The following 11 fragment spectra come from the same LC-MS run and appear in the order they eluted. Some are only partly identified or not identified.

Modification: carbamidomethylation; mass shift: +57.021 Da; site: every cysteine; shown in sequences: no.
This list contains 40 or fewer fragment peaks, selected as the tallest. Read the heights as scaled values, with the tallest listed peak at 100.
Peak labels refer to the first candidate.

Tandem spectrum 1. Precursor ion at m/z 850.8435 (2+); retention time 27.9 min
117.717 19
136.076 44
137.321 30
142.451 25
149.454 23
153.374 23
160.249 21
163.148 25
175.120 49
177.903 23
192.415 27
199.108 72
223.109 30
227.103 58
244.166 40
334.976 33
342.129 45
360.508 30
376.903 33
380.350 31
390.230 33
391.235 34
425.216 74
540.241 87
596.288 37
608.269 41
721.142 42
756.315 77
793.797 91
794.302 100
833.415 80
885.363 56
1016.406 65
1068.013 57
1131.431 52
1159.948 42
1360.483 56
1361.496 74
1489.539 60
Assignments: 175.120 y1; 425.216 y3; 540.241 y4; 756.315 y6; 885.363 y7; 1016.406 y8; 1360.483 y11; 1489.539 y12; 793.797 y13^2; 342.129 int PED; 136.076 Y immonium; 794.302 y13^2+i; 1361.496 y11+i
What it could be:
1. IPEDDNMETDDYSR picked at isotope +1 0.98
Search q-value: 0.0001

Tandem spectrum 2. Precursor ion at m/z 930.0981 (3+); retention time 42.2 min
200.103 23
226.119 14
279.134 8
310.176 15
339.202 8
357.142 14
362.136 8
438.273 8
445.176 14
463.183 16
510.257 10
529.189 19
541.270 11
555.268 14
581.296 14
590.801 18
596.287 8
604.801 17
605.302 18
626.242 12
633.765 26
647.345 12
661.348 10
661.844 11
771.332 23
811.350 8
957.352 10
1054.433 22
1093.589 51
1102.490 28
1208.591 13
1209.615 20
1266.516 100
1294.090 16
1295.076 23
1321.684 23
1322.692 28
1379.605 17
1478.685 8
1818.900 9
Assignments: 310.176 y2; 510.257 y4; 581.296 y5; 811.350 y7; 1054.433 y10; 1266.516 y12; 633.765 y12^2; 1379.605 y13; 1478.685 y14; 1294.090 y25^2; 200.103 b2; 339.202 int PQL; 357.142 int PGSD; 438.273 int PQLV; 529.189 int PGSDGD
What it could be:
1. AQPGSDGDNKPQLVIPDAGDDDAAEYK picked at isotope +2 0.85
2. anything else 0.15
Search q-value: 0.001

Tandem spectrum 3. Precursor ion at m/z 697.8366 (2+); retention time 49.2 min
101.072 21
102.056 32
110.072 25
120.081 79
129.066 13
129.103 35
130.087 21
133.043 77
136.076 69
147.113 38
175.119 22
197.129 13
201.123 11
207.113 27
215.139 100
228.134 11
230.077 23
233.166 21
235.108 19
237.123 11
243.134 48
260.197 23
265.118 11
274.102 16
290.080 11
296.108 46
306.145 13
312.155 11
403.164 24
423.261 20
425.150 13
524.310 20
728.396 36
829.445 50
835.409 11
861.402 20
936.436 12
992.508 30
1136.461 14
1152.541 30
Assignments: 147.113 y1; 260.197 y2; 423.261 y3; 524.310 y4; 728.396 y6; 829.445 y7; 992.508 y8; 1152.541 y9; 243.134 b2; 403.164 b3; 129.103 y1-H2O; 130.087 y1-NH3; 215.139 a2; 237.123 int YT-CO; 265.118 int YT; 290.080 int EC; 306.145 int TGF; 425.150 int CYT; 102.056 E immonium; 120.081 F immonium; 133.043 C(cam) immonium; 136.076 Y immonium
What it could be:
1. LECYTGFTYLK 0.99
Precursor mass error: -0.1 ppm | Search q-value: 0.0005

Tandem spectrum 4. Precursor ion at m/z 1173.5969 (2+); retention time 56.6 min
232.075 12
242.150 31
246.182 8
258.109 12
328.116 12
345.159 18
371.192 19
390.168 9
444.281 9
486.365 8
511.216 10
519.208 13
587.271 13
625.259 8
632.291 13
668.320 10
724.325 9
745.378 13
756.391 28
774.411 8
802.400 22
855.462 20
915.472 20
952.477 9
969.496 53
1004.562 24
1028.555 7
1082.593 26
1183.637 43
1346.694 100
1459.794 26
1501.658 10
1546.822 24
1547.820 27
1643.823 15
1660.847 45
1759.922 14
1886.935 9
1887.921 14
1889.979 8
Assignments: 246.182 y2; 756.391 y7; 855.462 y8; 969.496 y9; 1082.593 y10; 1183.637 y11; 1346.694 y12; 1459.794 y13; 1546.822 y14; 1660.847 y15; 1759.922 y16; 242.150 b2; 371.192 b3; 587.271 b5; 952.477 y9-NH3; 1643.823 y15-NH3; 668.320 b6-H2O; 258.109 int QE; 1547.820 y14+i
What it could be:
1. LQESEVNSIYTLNVN[-17.0265]GQEVVK 0.55
2. LQESEVNSIYTLNVNGQ[-17.0265]EVVK 0.15
3. anything else 0.30

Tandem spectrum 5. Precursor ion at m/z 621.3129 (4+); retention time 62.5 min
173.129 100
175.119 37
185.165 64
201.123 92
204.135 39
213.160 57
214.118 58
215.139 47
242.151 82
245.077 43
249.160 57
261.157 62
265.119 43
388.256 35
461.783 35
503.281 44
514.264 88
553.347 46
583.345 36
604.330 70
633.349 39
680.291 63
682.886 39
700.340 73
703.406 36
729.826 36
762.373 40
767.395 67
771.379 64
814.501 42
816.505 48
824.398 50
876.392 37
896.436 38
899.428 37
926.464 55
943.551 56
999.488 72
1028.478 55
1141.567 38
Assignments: 204.135 y2; 388.256 y4; 514.264 b4; 700.340 b5; 771.379 b6; 899.428 b7; 1028.478 b8; 1141.567 b9; 242.151 int ALG
What it could be:
1. DRIEWAQELVHAYSEHEALGK picked at isotope +1 0.90
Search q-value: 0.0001

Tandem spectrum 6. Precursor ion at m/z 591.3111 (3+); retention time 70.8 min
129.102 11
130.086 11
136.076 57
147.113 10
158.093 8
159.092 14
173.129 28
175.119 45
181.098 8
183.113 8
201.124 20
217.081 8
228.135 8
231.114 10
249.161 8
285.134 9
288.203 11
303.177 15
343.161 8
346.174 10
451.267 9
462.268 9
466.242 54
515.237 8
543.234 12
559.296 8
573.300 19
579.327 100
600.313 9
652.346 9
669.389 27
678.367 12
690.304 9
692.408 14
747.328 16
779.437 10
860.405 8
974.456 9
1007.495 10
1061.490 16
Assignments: 175.119 y1; 303.177 y2; 466.242 y3; 579.327 y4; 692.408 y5; 779.437 y6; 158.093 y1-NH3; 543.234 b4-H2O; 690.304 b5-H2O; 747.328 b6-H2O; 860.405 b7-H2O; 974.456 b8-H2O; 1061.490 b9-H2O; 173.129 int SI-CO; 183.113 int SI-H2O; 201.124 int SI; 228.135 int LN; 285.134 int FH; 136.076 Y immonium
What it could be:
1. EFFHFGLNSILYQR picked at isotope +1 0.90
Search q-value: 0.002

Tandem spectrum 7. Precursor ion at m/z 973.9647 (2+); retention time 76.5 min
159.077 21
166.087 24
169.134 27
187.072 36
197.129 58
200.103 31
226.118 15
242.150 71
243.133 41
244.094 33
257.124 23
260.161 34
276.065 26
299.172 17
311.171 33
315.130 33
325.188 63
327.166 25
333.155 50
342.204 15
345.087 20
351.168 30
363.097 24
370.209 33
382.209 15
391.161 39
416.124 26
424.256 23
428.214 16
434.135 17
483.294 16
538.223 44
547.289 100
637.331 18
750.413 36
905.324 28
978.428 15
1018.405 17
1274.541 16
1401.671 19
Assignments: 260.161 y2; 276.065 b2; 363.097 b3; 434.135 b4; 905.324 b9; 1274.541 b13; 242.150 y2-H2O; 243.133 y2-NH3; 428.214 y4-H2O; 345.087 b3-H2O; 416.124 b4-H2O; 244.094 int DAG; 257.124 int GAQ; 299.172 int AGLG; 315.130 int DAQ; 342.204 int LID; 370.209 int LGAQ
What it could be:
1. CDSALDDAGLGAQLIDAQI picked at isotope +1 0.90
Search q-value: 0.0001

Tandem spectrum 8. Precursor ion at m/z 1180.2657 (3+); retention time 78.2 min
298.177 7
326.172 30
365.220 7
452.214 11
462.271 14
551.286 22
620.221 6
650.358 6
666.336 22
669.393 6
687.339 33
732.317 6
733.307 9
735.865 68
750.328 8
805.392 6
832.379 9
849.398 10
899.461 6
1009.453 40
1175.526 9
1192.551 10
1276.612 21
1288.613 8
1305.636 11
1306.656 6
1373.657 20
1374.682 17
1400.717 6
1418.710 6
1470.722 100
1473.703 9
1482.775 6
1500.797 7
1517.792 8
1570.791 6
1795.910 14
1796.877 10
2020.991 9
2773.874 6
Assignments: 666.336 y5; 1009.453 y8; 1276.612 y11; 1373.657 y12; 687.339 y12^2; 1470.722 y13; 735.865 y13^2; 1795.910 y16; 2020.991 y18; 750.328 b6; 849.398 b7; 1192.551 b10; 1305.636 b11; 1418.710 b12; 1517.792 b13; 620.221 b5-NH3; 732.317 b6-H2O; 733.307 b6-NH3; 832.379 b7-NH3; 1175.526 b10-NH3; 1288.613 b11-NH3; 1400.717 b12-H2O; 326.172 int PEV; 365.220 int PPAV; 452.214 int PQPE; 462.271 int PPPAV; 551.286 int PQPEV
What it could be:
1. QTYDELVSQQIIVPQPEVPPPAVPMDYAWAR picked at isotope +1 0.90
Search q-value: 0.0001

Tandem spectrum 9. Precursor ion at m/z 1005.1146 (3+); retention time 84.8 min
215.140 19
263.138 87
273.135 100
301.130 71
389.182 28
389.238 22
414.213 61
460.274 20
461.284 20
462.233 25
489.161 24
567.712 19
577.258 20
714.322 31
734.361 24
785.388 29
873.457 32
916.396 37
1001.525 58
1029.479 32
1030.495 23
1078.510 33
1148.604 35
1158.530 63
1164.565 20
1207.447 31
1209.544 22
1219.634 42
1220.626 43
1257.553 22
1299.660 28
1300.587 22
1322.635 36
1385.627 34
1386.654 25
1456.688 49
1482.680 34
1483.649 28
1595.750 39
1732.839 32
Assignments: 462.233 y4; 577.258 y5; 714.322 y6; 916.396 y8; 1029.479 y9; 1158.530 y10; 1456.688 y13; 785.388 y14^2; 1732.839 y15; 301.130 b2; 414.213 b3; 1209.544 b21-H2O^2; 273.135 a2
What it could be:
1. NWLSGDNDACFYLAQVEIAMHDEASR picked at isotope +1 0.75
2. NWLSGDN[+0.9840]DACFYLAQVEIAMHDEASR 0.10

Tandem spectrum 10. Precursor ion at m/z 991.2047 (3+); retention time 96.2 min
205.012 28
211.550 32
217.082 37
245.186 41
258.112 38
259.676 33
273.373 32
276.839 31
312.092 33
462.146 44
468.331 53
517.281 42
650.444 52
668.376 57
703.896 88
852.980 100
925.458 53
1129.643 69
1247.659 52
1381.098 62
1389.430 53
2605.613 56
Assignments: 245.186 y2; 468.331 b4; 668.376 b13^2; 703.896 b14^2; 852.980 b17^2
What it could be:
1. LVVRPGNAGLTQEAINAYGTIESLEEIL picked at isotope +1 0.60
2. anything else 0.40

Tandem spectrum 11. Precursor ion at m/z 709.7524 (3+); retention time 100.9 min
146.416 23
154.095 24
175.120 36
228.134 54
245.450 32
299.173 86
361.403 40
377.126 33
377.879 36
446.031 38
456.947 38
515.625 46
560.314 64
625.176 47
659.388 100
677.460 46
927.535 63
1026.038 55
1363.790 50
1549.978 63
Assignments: 175.120 y1; 560.314 y6; 659.388 y7; 228.134 b2; 299.173 b3
What it could be:
1. LNALPLYIQISQIVGGIASR picked at isotope +1 0.90
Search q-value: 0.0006

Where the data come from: Digestion enzyme: trypsin. The fragments were produced by HCD.